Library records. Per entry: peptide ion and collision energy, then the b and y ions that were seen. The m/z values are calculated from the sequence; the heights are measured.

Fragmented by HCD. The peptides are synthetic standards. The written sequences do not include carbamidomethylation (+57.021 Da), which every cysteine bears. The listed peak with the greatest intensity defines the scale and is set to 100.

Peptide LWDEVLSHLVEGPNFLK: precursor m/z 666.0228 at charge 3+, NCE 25
147.113 1% y1
300.171 26% b2
415.198 4% b3
490.745 4% b8^2
544.240 2% b4
547.287 1% b9^2
577.322 3% y10^2
596.822 2% b10^2
618.361 2% y5
620.838 5% y11^2
643.309 2% b5
661.343 1% b11^2
675.382 7% y6
677.380 9% y12^2
726.914 7% y13^2
791.435 9% y14^2
804.425 11% y7
848.949 100% y15^2
868.936 1% b15^2
903.493 5% y8
941.989 23% y16^2
980.484 2% b8
1016.578 2% y9
1093.568 2% b9
1240.668 1% y11

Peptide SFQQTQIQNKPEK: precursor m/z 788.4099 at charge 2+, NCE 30
147.113 13% y1
235.108 28% b2
276.155 4% y2
363.166 30% b3
373.208 100% y3
491.225 17% b4
501.303 20% y4
543.301 5% y9^2
592.273 17% b5
607.330 14% y10^2
615.346 25% y5
671.360 46% y11^2
720.331 11% b6
743.405 40% y6
744.894 17% y12^2
833.415 15% b7
856.489 41% y7
961.474 4% b8
984.547 33% y8
1075.517 2% b9
1085.595 74% y9
1203.612 4% b10
1213.654 42% y10
1341.712 11% y11
1429.707 5% b12

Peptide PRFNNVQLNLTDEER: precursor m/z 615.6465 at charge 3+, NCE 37
175.119 23% y1
254.161 7% b2
258.140 6% b4^2
304.162 22% y2
315.161 25% b5^2
364.696 9% b6^2
428.725 6% b7^2
433.204 31% y3
515.273 16% b4
548.231 20% y4
629.315 100% b5
649.279 51% y5
728.384 31% b6
762.363 28% y6
856.442 36% b7
876.406 41% y7
969.526 4% b8
989.490 33% y8
1083.569 11% b9
1117.548 10% y9

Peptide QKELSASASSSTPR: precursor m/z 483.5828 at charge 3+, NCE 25
272.172 8% y2
274.145 4% y5^2
317.661 13% y6^2
329.182 3% b6^2
353.180 3% y7^2
372.698 12% b7^2
373.219 16% y3
386.203 2% b3
396.696 3% y8^2
408.217 11% b8^2
451.733 6% b9^2
460.251 56% y4
499.287 2% b4
547.283 74% y5
586.320 11% b5
634.315 100% y6
657.357 8% b6
660.841 1% y13^2
705.353 21% y7
744.389 10% b7
792.385 9% y8
815.426 9% b8
902.458 2% b9

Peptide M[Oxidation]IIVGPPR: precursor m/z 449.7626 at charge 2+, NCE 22
175.119 1% y1
261.127 48% b2
272.172 1% y2
319.703 3% y6^2
369.224 18% y3
374.211 65% b3
426.246 75% y4
473.279 19% b4
525.314 95% y5
530.301 6% b5
638.398 100% y6
751.482 5% y7